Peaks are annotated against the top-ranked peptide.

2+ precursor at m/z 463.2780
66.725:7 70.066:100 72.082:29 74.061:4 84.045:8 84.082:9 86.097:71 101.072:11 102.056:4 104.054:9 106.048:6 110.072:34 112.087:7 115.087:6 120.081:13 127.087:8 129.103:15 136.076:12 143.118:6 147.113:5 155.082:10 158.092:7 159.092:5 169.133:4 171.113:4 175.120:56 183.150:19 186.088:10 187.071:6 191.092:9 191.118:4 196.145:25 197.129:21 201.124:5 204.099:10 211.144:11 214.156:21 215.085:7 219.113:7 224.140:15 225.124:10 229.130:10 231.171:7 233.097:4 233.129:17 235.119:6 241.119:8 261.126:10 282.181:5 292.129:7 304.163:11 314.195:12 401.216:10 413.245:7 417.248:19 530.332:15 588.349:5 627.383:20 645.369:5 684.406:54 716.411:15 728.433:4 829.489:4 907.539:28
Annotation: 175.120 y1+ +R, 304.163 y2+ +E, 417.248 y3+ +L, 530.332 y4+ +L, 627.383 y5+ +P, 314.195 y5++, 684.406 y6+ +G, 158.092 y1-NH3+, 224.140 b2-H2O+, 225.124 b2-NH3+, 101.072 a1+, 214.156 a2+, 127.087 int. GP-CO, 143.118 int. LG-CO, 155.082 int. GP, 171.113 int. LG, 183.150 int. PL-CO, 211.144 int. PL, 70.066 Imm-P, 84.045 Imm-E-H2O, 86.097 Imm-L/I, 102.056 Imm-E, 112.087 Imm-R-NH3
Peptide: QLGPLLER
Estimated confidence: 99%
Not ruled out: none
Modified residues: none
Chemical formula: C41H72N12O12
Calculated mass: 924.5393 Da
Share of listed intensity explained: 54%
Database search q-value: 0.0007
Organism: Streptomyces rimosus
Residues the ladder does not order: Q1-L2

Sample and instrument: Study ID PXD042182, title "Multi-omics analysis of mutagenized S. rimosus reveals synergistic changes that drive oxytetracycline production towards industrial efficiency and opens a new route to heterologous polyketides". The sample is from Streptomyces rimosus subsp. rimosus. Sample conditions: material: cells. The digestion used trypsin. These spectra were measured on Q Exactive HF. The peak lists were processed by MaxQuant, which moves fragments of known charge to their 1+ m/z.